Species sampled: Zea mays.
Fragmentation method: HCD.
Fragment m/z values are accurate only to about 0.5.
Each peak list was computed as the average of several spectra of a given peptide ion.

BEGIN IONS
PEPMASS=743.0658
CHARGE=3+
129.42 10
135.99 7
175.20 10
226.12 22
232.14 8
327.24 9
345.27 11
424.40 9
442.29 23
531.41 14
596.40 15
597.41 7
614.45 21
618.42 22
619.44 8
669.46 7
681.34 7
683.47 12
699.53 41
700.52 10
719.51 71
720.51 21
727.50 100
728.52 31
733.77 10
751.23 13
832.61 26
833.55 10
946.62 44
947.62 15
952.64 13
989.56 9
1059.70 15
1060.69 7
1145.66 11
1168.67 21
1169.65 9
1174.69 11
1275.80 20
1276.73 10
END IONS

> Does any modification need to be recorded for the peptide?
No, there is none to report.

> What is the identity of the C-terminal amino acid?
R, arginine.

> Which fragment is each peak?
175.20,y1 +R
232.14,y2 +G
345.27,y3 +L
531.41,y4 +W
618.42,y5 +S
719.51,y6 +T
832.61,y7 +I
946.62,y8 +N
1059.70,y9 +L
1174.69,y10 +D
1275.80,y11 +T
751.23,y13^2 +PQ
614.45,b6
727.50,b7 +L
952.64,b9 +PQ
1168.67,b11 +TD
596.40,b6-18
989.56,b18-18^2
699.53,a7
327.24,a3 or y3-18
619.44,y5 isotope
720.51,y6 isotope
728.52,b7 isotope
833.55,y7 isotope
947.62,y8 isotope
1060.69,y9 isotope
1169.65,b11 isotope
1276.73,y11 isotope

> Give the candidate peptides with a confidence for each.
{"RTPTGTLPQTDLNITSWLGR": "99%"}

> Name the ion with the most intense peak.
The identity of the m/z 727.50 peak is b7: the first 7 residues (RTPTGTL), charge 1+.

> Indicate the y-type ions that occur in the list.
y1, y2, y3, y4, y5, y6, y7, y8, y9, y10, y11 and y13.